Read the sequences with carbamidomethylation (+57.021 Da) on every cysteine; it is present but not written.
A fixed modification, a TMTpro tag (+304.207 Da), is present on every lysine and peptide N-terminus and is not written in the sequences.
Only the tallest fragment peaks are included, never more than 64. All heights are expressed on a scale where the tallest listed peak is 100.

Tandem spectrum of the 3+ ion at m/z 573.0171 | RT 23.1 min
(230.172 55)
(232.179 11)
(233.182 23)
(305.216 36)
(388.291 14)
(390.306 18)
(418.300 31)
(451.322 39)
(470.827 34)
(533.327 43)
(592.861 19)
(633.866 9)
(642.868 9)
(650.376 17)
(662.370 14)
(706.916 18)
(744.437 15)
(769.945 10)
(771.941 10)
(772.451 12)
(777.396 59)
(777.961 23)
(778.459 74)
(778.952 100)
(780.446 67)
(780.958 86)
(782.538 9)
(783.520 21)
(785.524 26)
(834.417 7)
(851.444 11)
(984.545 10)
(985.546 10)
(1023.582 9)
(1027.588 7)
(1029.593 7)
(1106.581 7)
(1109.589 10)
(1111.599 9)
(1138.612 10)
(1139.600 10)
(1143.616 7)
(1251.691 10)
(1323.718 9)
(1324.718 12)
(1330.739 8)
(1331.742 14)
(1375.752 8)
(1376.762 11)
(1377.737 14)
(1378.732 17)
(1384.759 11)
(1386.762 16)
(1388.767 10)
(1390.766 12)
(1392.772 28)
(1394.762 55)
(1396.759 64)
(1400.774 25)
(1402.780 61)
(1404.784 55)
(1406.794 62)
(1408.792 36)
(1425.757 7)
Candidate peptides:
1. IDEDGKK (confidence 60%)
2. LDEDGKK (confidence 40%)
Marked peaks for the leading candidate: {"451.32": "y1+", "470.83": "y3++", "592.86": "y5++", "650.38": "y6++", "418.30": "b1+", "533.33": "b2+", "662.37": "b3+", "777.40": "b4+", "834.42": "b5+", "633.87": "b6++", "390.31": "a1+", "305.22": "tag ion"}

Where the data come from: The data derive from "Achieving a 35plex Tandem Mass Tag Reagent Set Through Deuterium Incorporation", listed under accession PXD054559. Species: Homo sapiens. The sample: material: cells. Proteins were proteolysed with trypsin. The data were collected using HCD fragmentation.